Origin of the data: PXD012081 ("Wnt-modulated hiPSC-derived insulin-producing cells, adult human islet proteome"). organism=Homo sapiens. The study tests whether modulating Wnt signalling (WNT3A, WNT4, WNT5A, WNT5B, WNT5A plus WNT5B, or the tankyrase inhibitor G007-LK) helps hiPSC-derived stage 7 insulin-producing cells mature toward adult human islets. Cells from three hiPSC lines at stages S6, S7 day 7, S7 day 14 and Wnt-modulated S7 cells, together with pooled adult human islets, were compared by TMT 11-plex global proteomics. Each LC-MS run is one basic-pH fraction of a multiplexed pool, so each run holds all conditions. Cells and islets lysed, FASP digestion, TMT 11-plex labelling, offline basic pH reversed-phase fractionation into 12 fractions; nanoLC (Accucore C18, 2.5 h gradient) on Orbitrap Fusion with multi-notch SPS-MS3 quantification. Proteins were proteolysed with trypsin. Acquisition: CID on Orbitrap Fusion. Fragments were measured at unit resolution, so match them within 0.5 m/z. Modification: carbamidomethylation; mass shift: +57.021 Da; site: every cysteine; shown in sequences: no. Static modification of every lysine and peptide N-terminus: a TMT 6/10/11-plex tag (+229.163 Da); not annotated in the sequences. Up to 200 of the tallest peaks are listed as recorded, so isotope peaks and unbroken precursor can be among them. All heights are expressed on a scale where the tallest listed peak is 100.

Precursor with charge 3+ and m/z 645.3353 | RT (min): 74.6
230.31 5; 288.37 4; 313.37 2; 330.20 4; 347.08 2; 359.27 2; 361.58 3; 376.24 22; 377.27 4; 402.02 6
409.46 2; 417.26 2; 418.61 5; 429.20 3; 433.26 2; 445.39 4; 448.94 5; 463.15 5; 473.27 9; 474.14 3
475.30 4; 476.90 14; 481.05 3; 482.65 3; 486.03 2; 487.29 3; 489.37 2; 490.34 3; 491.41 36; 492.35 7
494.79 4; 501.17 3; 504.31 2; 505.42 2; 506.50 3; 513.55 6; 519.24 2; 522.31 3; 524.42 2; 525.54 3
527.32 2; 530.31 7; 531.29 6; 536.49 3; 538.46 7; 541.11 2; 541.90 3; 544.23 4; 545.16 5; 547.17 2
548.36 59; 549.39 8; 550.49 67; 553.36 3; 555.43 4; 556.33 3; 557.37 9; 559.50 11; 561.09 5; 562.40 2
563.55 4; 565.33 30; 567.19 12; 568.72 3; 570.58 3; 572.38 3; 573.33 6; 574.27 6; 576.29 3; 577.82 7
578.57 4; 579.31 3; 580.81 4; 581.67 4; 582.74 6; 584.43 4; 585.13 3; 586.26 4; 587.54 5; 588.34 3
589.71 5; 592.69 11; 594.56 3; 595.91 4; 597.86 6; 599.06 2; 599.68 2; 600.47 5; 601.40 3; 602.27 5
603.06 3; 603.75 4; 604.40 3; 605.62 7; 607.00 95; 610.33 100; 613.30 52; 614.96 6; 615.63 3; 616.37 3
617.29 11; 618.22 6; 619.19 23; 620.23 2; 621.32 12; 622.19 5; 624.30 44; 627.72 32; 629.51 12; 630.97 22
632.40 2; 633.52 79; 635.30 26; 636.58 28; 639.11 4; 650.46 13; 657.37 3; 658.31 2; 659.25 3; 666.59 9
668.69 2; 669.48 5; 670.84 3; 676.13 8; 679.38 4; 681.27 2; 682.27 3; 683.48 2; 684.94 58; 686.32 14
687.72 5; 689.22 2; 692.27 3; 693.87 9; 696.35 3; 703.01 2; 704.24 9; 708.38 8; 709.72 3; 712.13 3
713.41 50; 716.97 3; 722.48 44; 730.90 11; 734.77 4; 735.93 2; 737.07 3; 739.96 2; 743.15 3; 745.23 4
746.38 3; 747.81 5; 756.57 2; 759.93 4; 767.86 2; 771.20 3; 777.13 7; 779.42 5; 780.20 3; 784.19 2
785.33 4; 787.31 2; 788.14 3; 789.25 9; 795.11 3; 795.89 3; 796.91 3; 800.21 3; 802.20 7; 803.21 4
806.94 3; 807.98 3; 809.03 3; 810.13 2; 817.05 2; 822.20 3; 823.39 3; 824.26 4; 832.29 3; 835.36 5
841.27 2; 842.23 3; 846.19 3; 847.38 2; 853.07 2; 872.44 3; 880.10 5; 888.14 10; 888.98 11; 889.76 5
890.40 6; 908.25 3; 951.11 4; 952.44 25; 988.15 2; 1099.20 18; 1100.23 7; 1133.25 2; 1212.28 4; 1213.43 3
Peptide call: AQGSTDYFLSSGDK
ID confidence: very high, 99%
Elemental formula: C79[13C]8H134N18[15N]2O29 | Theoretical neutral mass: 1932.9835 Da | Precursor error: +0.3 ppm | Bonds covered: 9 of 13 | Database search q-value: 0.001 | Taxon: Homo sapiens | Order not shown by the fragments: A1-T5
Explained peaks: 376.24 y1, 377.27 y1 isotope, 473.27 y2-H2O, 474.14 y2-H2O isotope, 476.90 b7^2, 491.41 y2, 492.35 y2 isotope, 548.36 y3, 549.39 y3 isotope, 550.49 b8^2, 607.00 b9^2, 617.29 y4-H2O, 630.97 y9^2, 635.30 y4, 650.46 b10^2, 684.94 b11-H2O^2, 693.87 b11^2, 704.24 y5-H2O, 713.41 b12-H2O^2, 722.48 y5 or b12^2, 789.25 b6, 952.44 b7